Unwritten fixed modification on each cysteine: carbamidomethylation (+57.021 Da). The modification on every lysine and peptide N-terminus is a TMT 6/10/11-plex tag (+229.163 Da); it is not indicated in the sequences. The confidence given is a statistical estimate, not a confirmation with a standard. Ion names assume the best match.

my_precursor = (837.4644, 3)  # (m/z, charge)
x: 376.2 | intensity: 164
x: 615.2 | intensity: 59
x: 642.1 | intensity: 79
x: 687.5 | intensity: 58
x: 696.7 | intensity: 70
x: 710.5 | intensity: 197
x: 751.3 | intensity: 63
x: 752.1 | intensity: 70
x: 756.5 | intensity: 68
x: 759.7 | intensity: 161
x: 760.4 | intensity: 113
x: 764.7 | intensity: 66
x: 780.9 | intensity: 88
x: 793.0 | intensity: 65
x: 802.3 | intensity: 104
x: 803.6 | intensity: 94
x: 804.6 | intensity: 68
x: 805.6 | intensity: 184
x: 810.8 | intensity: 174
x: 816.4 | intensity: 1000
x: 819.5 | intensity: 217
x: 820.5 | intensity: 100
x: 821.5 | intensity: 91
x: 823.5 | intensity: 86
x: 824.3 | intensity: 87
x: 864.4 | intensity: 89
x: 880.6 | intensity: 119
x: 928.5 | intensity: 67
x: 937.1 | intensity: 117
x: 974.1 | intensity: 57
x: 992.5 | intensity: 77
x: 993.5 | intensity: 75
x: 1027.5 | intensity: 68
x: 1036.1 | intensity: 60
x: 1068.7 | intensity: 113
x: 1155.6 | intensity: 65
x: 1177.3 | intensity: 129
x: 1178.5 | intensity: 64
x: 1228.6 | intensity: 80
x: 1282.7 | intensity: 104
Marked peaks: 376.2 -> y1, 751.3 -> y4, 864.4 -> y5, 992.5 -> y6, 1228.6 -> y8, 615.2 -> b3, 1282.7 -> b9, 710.5 -> b10++, 759.7 -> b11++, 880.6 -> b13++, 937.1 -> b14++, 824.3 -> b5-H2O or b12++
Plausible peptides:
#1 EQQVQALQQHVQLLM[Oxidation]DK (99%)
Theoretical neutral mass: 2509.3728 Da; Intensity explained: 27%; Backbone bonds with an ion: 8 of 16; Precursor neutral mass: 2509.371 Da; Stretches of unproven order: E1-Q3, V4-Q9, M15-D16

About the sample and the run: Source organism: Mus musculus. The proteins were cleaved with trypsin. Acquisition details: instrument Orbitrap Fusion Lumos, fragmentation CID. Fragments were measured at unit resolution, so match them within 0.5 m/z.